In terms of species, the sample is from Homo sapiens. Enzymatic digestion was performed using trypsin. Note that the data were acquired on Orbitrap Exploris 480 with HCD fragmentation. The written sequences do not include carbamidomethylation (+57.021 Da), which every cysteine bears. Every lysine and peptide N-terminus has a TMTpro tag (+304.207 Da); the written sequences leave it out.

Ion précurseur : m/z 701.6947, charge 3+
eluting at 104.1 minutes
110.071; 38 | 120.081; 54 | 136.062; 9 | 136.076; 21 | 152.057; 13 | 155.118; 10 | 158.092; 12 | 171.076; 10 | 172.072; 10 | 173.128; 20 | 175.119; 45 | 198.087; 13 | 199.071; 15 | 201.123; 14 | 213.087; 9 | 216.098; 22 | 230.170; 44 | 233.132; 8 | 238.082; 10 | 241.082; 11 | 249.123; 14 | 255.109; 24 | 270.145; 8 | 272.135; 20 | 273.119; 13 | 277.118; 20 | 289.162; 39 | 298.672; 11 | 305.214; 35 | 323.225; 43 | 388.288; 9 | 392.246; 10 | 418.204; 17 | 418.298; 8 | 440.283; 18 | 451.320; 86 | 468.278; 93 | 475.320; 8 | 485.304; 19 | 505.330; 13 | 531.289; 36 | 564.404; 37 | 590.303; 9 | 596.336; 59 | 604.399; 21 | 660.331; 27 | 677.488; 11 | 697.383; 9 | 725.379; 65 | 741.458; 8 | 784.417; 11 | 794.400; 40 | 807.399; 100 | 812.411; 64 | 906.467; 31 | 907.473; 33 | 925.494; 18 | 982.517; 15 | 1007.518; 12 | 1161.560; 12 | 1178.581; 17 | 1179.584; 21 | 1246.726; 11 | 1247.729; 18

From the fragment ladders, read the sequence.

With m/z 701.6947 and charge 3+, the precursor has a neutral mass of 2102.062 Da.

y-ion series, C-terminus onward, starting at 19.018 (water plus a proton):
y1 175.119: +156.101 = R
y2 289.162: +114.043 = N
y3 418.204: +129.042 = E
y4 531.289: +113.085 = L/I
y5 660.331: +129.042 = E
y6 807.399: +147.068 = F
y7 906.467: +99.068 = V
y8 1007.518: +101.051 = T
y10 1178.581: +171.063 = a gap that may be G + N (this step gives no order)
Last y ion to whole peptide (MH+): 924.49 = a gap, left open

b series | from N-terminus | start H+ (1.007):
b1 468.278: +467.271 = Y with the terminal +304.21
b2 596.336: +128.058 = Q
b3 725.379: +129.043 = E
b4 812.411: +87.032 = S
b5 925.494: +113.083 = L/I
b6 982.517: +57.023 = G

From b 982.517, y 1007.518 and the neutral mass: 114.04 = N

This spectrum was matched to YQESLGNTVFELENR, which has a computed mass of 2102.060 Da. The masses do not tell L from I, so that choice is not read from the ladders.

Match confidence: firm
Annotated peaks: 175.119 y_1 | 289.162 y_2 | 418.204 y_3 | 531.289 y_4 | 660.331 y_5 | 807.399 y_6 | 906.467 y_7 | 1007.518 y_8 | 1178.581 y_10 | 468.278 b_1 | 596.336 b_2 | 725.379 b_3 | 812.411 b_4 | 925.494 b_5 | 982.517 b_6 | 158.092 y_1-NH3 | 272.135 y_2-NH3 | 1161.560 y_10-NH3 | 794.400 b_4-H2O | 440.283 a_1 | 697.383 a_3 | 784.417 a_4 | 172.072 internal GN | 173.128 internal SL-CO | 198.087 internal NT-H2O | 201.123 internal SL | 216.098 internal NT | 249.123 internal FE-CO | 255.109 internal GNT-H2O | 273.119 internal GNT | 277.118 internal FE | 120.081 immonium F | 136.076 immonium Y | 305.214 whole tag | 907.473 y_7 iso1 | 1179.584 y_10 iso1